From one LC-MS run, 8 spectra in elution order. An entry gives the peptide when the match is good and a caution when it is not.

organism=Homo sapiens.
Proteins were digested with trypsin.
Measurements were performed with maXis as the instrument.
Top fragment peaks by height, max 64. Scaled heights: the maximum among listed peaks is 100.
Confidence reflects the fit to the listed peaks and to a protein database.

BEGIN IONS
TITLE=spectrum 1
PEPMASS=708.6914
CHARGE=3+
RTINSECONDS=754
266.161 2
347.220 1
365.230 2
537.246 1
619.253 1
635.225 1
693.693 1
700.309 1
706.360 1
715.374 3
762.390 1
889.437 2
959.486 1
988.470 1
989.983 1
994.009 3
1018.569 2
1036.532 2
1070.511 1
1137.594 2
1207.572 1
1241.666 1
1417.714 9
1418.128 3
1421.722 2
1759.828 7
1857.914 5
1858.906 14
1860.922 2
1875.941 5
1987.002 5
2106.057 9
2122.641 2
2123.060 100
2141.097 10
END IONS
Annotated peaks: 1036.532 (y10), 1137.594 (y11 +T), 1759.828 (y16), 1858.906 (y17 +V), 1987.002 (y18 +K), 994.009 (y18²⁺), 266.161 (b2 +HK), 365.230 (b3 +V), 889.437 (b16²⁺), 347.220 (b3-H2O), 1070.511 (b9-H2O), 1207.572 (b10-H2O)
Interpretation: HKVYAC(cam)EVTHQ(-nh3)GLSSPVTK
Assignment confidence: doubtful, 30%
Neutral mass: 2123.052 Da

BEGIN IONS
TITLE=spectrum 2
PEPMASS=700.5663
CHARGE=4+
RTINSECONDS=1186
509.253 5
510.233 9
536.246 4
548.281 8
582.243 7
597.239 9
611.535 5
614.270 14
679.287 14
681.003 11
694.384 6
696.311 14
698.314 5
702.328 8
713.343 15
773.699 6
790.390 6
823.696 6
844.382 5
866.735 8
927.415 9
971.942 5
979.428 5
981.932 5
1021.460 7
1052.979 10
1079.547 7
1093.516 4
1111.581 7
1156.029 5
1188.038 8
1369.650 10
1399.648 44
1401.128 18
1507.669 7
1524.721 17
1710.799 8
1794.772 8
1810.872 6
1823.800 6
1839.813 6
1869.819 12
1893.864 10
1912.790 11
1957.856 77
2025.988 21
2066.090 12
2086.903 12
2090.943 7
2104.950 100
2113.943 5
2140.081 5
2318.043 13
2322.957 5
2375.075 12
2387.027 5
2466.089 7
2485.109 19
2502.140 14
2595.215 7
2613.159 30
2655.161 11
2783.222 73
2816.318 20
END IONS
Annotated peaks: nothing assigned
Interpretation: no reliable match
Neutral mass: 2798.236 Da

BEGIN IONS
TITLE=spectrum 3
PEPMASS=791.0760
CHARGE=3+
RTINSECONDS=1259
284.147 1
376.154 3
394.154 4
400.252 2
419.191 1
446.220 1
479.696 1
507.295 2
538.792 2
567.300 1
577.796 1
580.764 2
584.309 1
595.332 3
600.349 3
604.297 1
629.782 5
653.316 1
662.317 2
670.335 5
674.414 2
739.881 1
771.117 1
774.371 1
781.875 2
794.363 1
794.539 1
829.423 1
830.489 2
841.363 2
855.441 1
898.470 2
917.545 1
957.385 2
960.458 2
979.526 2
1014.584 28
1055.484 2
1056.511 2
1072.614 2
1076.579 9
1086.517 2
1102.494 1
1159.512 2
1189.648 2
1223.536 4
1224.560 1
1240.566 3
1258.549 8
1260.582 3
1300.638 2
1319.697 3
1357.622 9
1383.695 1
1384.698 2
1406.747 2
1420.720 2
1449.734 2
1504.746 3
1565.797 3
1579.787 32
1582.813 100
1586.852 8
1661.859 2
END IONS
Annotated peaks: 674.414 (y6), 830.489 (y8 +GV), 917.545 (y9 +S), 1014.584 (y10 +P), 1056.511 (b10), 1258.549 (b12 +SD), 629.782 (b12²⁺), 1357.622 (b13 +V), 1240.566 (b12-H2O)
Interpretation: (cam)-VTTVASHTSDSDVPSGVTEVVVK
Assignment confidence: doubtful, 15%
Not ruled out: VTTVASH(cam)TSDSDVPSGVTEVVVK [doubtful, 10%]; VTTVASHTSDSD(cam)VPSGVTEVVVK [doubtful, 5%]; VTTVASHTSD(cam)SDVPSGVTEVVVK [doubtful, 5%]
Localization is not certain.
Neutral mass: 2370.206 Da

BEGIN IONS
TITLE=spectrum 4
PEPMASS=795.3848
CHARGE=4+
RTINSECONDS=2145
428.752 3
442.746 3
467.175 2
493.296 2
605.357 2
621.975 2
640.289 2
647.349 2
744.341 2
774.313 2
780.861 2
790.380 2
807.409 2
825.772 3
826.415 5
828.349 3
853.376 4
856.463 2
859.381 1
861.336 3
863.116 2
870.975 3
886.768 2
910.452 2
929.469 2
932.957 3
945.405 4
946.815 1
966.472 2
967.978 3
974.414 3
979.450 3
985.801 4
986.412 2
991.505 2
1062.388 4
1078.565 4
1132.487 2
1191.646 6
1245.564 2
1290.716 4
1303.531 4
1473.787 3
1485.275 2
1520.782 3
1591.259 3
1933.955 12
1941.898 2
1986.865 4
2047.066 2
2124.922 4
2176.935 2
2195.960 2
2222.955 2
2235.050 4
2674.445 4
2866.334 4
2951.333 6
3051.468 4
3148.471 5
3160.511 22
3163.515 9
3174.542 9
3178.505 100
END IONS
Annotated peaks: 605.357 (y5), 807.409 (y7 +SD), 1078.565 (y10 +SAL), 1473.787 (y14), 2124.922 (y19), 2195.960 (y20 +A), 2951.333 (y28), 442.746 (b9²⁺), 1191.646 (b12 +VAH), 1290.716 (b13 +V), 853.376 (b16²⁺ +D(ca)DM(ox)), 790.380 (y7-NH3), 3178.505 (parent)
Interpretation: KVADALTNAVAHVDDM(ox)PNALSALSDLHAHK with a calcium ion in place of two protons (+37.947 Da) (unlocalised)
Assignment confidence: tentative, 40%
Neutral mass: 3177.510 Da

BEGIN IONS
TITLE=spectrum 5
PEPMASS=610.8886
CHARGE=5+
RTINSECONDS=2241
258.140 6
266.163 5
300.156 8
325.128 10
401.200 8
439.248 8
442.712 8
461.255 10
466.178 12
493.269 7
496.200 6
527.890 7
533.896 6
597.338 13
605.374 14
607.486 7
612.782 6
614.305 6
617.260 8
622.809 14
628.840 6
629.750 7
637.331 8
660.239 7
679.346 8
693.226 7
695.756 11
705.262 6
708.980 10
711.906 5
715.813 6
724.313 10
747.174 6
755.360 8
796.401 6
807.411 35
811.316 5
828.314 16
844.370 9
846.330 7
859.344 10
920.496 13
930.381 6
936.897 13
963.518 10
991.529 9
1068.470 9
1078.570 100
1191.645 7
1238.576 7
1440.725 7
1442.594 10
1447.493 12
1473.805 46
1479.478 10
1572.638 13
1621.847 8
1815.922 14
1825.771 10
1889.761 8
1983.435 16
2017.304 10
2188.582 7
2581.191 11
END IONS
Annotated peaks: 807.411 (y7), 920.496 (y8 +L), 991.529 (y9 +A), 1078.570 (y10 +S), 1191.645 (y11 +L), 1473.805 (y14 +PNA), 708.980 (y19³⁺), 2581.191 (y24), 715.813 (b14²⁺), 930.381 (b18²⁺), 266.163 (y2-H2O), 258.140 (a3), 607.486 (parent-NH3⁵⁺), 300.156 (internal-DAL), 401.200 (internal-DALT)
Interpretation: VADALTNAVAHVDDM(ox)PNALSALSDLHAHK with a calcium ion in place of two protons (+37.947 Da) (unlocalised)
Assignment confidence: doubtful, 30%
Not ruled out: VADALTNAVAHVDDMP(ox)NALSALSDLHAHK with a calcium ion in place of two protons (+37.947 Da); the site is not settled [doubtful, 10%]
Localization is not certain.
Neutral mass: 3049.407 Da

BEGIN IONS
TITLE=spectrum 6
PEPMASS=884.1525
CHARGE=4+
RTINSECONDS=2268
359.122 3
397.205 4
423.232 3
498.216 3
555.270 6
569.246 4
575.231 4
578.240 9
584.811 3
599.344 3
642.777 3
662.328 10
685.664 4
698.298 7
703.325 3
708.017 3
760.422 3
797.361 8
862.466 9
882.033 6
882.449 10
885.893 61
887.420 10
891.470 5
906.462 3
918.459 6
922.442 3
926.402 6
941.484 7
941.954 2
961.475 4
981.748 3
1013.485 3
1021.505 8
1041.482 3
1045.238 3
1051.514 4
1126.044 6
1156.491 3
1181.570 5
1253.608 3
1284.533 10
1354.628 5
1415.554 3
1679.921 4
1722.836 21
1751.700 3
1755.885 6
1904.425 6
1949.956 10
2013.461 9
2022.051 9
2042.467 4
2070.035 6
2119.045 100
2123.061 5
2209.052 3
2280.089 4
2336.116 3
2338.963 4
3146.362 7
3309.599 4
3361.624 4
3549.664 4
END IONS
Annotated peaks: 397.205 (y6²⁺), 922.442 (y7 +E), 1021.505 (y8 +V), 1354.628 (y11 +ADF), 1722.836 (y15), 918.459 (y16²⁺ +L), 2119.045 (y19 +PAD), 498.216 (b4), 569.246 (b5 +A), 698.298 (b6 +E), 797.361 (b7 +V), 926.402 (b8 +E), 578.240 (b10²⁺ +ND), 1284.533 (b11 +E), 1415.554 (b12 +M), 1051.514 (y19-NH3²⁺), 1181.570 (y21-NH3²⁺), 359.122 (internal-END)
Interpretation: SHC(cam)IAEVENDEMPADLPSLAADFVESK(cam)DVC(cam)K
Assignment confidence: doubtful, 20%
Not ruled out: SHC(cam)IAEVENDEMPADLPSLAADFVESKD(cam)VC(cam)K [doubtful, 10%]; SHC(cam)IAEVENDEMPADLPSLAADFVE(cam)SKDVC(cam)K [doubtful, 5%]
Localization is not certain.
Neutral mass: 3532.581 Da

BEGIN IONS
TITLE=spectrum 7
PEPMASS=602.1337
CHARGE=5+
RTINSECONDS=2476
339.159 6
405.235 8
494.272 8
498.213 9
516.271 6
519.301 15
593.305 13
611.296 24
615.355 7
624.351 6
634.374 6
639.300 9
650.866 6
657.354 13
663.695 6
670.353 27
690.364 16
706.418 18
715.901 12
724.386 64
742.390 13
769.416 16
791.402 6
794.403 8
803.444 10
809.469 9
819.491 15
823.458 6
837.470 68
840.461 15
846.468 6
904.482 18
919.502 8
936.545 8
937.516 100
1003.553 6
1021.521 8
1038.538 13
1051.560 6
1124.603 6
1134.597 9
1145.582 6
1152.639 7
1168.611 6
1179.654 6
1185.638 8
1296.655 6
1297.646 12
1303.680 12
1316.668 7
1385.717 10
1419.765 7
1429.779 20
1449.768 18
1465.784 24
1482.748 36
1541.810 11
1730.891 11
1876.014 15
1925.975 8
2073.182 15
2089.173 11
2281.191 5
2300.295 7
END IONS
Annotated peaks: nothing assigned
Interpretation: not identified
Neutral mass: 3005.632 Da

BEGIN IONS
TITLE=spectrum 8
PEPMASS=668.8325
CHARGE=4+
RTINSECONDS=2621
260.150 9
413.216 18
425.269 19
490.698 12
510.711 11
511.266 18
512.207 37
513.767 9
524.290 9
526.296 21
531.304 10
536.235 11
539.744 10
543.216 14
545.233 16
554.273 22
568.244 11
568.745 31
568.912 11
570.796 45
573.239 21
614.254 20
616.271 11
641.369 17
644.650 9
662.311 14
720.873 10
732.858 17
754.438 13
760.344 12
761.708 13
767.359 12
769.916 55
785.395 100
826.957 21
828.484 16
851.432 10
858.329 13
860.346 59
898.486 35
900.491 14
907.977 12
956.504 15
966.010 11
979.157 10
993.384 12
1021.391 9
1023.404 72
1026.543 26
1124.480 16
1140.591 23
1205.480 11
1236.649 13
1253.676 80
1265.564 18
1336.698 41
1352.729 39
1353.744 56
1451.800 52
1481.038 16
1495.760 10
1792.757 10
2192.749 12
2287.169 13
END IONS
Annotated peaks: 413.216 (y3 +HEK), 526.296 (y4 +L), 785.395 (y6 +C(cam)V), 898.486 (y7 +L), 1026.543 (y8 +Q), 513.767 (y8²⁺), 1140.591 (y9 +N), 570.796 (y9²⁺), 1253.676 (y10 +L), 1352.729 (y11 +V), 1451.800 (y12 +V), 769.916 (y13²⁺ +S), 956.504 (y16²⁺ +D(-h2o)YL), 858.329 (b7), 1021.391 (b8 +Y), 1236.649 (y10-NH3), 543.216 (b4-H2O), 614.254 (b5-H2O), 1353.744 (y11 isotope)
Interpretation: RM(ox)PC(cam)AED(-h2o)YLSVVLNQLC(cam)VLHEK
Assignment confidence: doubtful, 25%
Not ruled out: RMP(ox)C(cam)AED(-h2o)YLSVVLNQLC(cam)VLHEK [doubtful, 10%]
Localization is not certain.
Neutral mass: 2671.301 Da